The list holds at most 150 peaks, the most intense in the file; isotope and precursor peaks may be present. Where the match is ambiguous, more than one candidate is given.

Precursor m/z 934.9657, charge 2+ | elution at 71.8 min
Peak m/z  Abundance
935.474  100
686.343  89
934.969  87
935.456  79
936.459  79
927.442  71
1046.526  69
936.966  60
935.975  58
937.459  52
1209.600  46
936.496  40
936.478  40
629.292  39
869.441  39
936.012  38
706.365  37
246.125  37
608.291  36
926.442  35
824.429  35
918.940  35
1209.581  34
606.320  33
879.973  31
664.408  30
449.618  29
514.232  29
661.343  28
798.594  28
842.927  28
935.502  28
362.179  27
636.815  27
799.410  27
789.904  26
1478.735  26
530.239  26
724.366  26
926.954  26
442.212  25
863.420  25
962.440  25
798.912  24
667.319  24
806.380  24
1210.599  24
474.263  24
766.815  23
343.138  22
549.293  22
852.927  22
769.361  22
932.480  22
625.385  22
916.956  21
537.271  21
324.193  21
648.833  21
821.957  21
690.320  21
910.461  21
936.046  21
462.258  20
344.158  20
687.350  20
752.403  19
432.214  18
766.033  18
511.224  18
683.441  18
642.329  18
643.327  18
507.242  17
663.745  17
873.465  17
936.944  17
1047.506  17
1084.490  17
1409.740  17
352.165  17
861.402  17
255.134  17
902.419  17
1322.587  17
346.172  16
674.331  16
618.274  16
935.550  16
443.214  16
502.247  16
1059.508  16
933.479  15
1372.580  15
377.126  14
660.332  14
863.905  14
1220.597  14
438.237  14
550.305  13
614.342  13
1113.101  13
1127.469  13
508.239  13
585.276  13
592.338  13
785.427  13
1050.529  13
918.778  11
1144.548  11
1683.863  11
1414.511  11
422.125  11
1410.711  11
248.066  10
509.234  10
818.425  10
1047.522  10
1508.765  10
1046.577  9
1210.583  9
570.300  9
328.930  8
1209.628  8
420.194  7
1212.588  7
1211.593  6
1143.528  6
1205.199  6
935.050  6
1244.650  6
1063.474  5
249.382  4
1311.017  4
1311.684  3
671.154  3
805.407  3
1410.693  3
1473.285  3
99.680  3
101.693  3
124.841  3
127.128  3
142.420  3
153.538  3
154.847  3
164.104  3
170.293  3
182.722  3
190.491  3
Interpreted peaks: y4 at 462.258, y5 +S at 549.293, y6 +H at 686.343, y7 +V at 785.427, y8 +F at 932.480, y9 +N at 1046.526, y10 +Y at 1209.581, y13 +VSI at 1508.765, b6 at 660.332, b9 +YNF at 1084.490, y14-NH3^2+ at 789.904, b3-H2O at 343.138, b4-H2O at 442.212, b6-H2O at 642.329, a2 at 246.125, parent-NH3^2+ at 926.442, b4-H2O isotope at 443.214, y6 isotope at 687.350, y8 isotope at 933.479, y9 isotope at 1047.522, y10 isotope at 1210.583, y10 2nd isotope at 1211.593, y10 3rd isotope at 1212.588
ID: WSSVSIYNFVHSVDTK
Estimated confidence: 0.99
Runners-up: nothing close
Elemental formula: C86H125N21O26 | Theoretical neutral mass: 1867.9105 Da | Mass error: +3.4 ppm

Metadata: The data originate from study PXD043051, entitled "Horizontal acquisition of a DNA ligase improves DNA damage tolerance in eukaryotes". The sample under study is from Adineta vaga. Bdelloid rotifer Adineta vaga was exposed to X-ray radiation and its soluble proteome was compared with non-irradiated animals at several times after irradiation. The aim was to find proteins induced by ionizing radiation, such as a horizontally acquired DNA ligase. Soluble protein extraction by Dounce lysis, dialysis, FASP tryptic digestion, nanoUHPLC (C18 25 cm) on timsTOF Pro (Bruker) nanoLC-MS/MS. Experimental condition: material: whole animal soluble protein extract. Enzyme used for proteolysis: trypsin. Analysis was carried out on timsTOF Pro.